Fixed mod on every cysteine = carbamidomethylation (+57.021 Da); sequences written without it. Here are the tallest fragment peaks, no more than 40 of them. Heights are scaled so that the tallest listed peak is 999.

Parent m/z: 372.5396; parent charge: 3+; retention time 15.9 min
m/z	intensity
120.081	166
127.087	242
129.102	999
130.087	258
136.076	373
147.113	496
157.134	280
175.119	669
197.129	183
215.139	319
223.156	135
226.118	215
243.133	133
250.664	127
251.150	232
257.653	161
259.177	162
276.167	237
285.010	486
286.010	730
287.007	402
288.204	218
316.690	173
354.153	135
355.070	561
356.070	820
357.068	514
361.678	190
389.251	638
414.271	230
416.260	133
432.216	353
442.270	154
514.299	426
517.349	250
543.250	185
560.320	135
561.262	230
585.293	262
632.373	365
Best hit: KALELEQER - strong
Mods: none | Mass error: -1.1 ppm | Intensity explained: 14% | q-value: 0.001 | Organism: Mus musculus | Order taken from the database: K1-E4, Q7-E8
What each peak is: [(175.12, "y1"), (432.22, "y3"), (561.26, "y4"), (442.27, "b4"), (543.25, "y4-H2O"), (414.27, "a4")]

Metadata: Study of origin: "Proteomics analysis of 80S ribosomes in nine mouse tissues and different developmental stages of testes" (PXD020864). The sample originates from Mus musculus. The sample: material: kidney; time: adult; extract: 80S ribosome (monosome) proteins. The peptides result from digestion with trypsin. Instrument: Orbitrap Fusion Lumos; fragmentation: HCD.